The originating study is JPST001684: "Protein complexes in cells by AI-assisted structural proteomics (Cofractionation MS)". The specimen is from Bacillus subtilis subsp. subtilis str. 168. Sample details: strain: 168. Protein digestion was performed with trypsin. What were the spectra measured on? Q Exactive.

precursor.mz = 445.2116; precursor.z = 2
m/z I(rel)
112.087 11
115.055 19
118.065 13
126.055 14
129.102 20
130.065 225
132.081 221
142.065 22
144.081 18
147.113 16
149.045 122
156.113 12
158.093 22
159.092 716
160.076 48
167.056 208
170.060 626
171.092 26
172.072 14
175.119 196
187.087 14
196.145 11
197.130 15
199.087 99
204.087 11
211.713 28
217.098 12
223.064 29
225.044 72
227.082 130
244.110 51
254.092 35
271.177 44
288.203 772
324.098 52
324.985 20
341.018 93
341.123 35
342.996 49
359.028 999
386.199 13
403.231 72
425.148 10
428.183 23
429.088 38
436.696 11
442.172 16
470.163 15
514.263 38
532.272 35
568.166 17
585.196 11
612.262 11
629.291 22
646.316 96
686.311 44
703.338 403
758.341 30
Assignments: imm(R-NH3) = 112.087, y1-NH3 = 158.093, imm(W) = 159.092, int(GN) = 172.072, y1 = 175.119, b2 = 244.110, y2-NH3 = 271.177, y2 = 288.203, b3-NH3 = 341.123, y3 = 403.231, prec-NH3++ = 436.696, b4-NH3 = 470.163, y4-H2O = 514.263, y4 = 532.272, b5-NH3 = 585.196, y5-NH3 = 629.291, y5 = 646.316, y6-NH3 = 686.311, y6 = 703.338
Peptide candidates:
1. WGNEDLR 99%
Modifications: none
Molecular formula: C38H56N12O13
Explained intensity: 43%
Backbone bonds with an ion: 6 of 6
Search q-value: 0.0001
Protein: Glycine--tRNA ligase beta subunit (glyS, P54381)
Residues: 149-155
Taxon: Bacillus subtilis
Neutral mass: 888.409 Da
Stretches of unproven order: none